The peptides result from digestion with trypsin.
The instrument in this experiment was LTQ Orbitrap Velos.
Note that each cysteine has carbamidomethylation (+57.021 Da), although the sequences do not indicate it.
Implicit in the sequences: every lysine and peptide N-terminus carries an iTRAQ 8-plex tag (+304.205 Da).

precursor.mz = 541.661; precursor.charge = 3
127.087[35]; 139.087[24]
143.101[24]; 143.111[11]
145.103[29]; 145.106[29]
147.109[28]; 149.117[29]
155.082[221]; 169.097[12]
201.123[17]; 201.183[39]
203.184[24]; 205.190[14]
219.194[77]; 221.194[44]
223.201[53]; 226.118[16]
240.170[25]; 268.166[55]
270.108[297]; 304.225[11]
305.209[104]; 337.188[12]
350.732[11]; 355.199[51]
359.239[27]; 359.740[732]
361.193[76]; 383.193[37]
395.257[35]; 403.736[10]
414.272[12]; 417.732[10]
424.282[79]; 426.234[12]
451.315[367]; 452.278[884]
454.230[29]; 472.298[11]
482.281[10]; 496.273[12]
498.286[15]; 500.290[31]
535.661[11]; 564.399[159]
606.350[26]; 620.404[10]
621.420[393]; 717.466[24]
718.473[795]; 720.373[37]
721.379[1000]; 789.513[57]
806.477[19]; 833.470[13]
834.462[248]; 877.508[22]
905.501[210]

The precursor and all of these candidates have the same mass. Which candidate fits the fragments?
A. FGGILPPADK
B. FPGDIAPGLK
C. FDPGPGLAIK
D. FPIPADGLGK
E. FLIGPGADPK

Answer: B
Matched b and y ions per candidate: 2 for A, 12 for B, 4 for C, 3 for D and 2 for E.

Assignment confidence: 99%
Fragment annotation:
ion	m/z
y1	451.32
y2	564.40
y3	621.42
y4	718.47
y4²⁺	359.74
y5	789.51
y5²⁺	395.26
b1	452.28
b3	606.35
b4	721.38
b5	834.46
b6	905.50
a1	424.28
a6	877.51
parent-H2O³⁺	535.66
internal PG-CO	127.09
internal PG	155.08
internal AP	169.10
internal APG	226.12
internal PGL	268.17
internal PGD	270.11
internal PGDI	383.19
internal PGDIA	454.23
tag ion	305.21